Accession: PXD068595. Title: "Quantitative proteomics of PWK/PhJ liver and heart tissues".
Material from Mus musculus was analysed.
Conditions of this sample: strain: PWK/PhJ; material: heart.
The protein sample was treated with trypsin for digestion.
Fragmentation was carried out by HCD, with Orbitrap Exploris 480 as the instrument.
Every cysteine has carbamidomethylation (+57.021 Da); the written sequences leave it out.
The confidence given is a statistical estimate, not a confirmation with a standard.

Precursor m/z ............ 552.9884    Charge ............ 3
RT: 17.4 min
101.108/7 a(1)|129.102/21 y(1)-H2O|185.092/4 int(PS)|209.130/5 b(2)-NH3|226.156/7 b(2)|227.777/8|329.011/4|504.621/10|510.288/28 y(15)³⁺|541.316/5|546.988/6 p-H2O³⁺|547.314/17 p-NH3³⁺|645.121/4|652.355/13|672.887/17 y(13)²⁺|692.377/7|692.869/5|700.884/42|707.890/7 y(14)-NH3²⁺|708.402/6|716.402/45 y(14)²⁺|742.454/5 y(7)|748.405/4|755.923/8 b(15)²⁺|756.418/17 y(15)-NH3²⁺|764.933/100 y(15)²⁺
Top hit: KPSGSSSRKPIASARK - 90%
Formula: C69H125N25O22
Calculated mass: 1655.9431 Da
Cleavages seen: 5 of 15
Protein match: Heterochromatin protein 1-binding protein 3 (Hp1bp3, Q3TEA8)
Species: Mus musculus